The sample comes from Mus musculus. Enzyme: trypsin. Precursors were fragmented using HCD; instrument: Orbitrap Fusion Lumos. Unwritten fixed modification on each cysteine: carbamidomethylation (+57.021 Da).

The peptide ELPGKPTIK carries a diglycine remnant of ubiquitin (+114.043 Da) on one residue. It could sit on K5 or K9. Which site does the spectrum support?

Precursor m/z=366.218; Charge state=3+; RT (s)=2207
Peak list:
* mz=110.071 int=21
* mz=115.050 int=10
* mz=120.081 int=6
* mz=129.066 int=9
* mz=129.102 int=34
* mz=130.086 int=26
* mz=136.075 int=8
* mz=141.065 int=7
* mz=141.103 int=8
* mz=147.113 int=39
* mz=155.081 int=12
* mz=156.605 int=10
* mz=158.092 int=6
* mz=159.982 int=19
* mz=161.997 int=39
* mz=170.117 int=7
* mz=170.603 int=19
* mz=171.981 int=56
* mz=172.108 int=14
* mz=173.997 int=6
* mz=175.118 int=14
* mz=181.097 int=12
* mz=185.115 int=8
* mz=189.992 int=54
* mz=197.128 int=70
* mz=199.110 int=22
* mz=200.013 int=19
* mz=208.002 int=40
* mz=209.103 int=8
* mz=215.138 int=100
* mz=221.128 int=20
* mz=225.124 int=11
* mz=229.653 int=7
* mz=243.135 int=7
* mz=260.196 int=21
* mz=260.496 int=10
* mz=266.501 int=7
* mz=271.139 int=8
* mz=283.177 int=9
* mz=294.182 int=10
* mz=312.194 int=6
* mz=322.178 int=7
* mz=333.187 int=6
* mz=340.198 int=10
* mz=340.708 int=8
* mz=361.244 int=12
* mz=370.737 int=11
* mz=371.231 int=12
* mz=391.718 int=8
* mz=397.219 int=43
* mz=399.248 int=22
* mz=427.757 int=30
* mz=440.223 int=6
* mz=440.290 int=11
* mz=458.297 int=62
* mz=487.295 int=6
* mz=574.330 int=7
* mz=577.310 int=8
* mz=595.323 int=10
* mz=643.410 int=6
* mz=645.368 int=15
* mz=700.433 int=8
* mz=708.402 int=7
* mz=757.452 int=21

K5 accounts for y1 at 147.113, y2 at 260.196 and y4 at 458.297, which K9 cannot do. The location is K5: ELPGK[GG]PTIK.

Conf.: 99%
Assignments: 215.14 -> a2 | 458.30 -> y4 | 397.22 -> PGK[GG] internal | 147.11 -> y1 | 129.10 -> y1-H2O | 427.76 -> y7^2+ | 130.09 -> y1-NH3 | 757.45 -> y6 | 260.20 -> y2 | 361.24 -> y3 | 225.12 -> b2-H2O | 440.29 -> y4-H2O | 595.32 -> PGK[GG]PT internal | 700.43 -> y5 | 243.14 -> b2 | 322.18 -> b3-H2O | 229.65 -> y4^2+ | 708.40 -> PGK[GG]PTI internal | 312.19 -> a3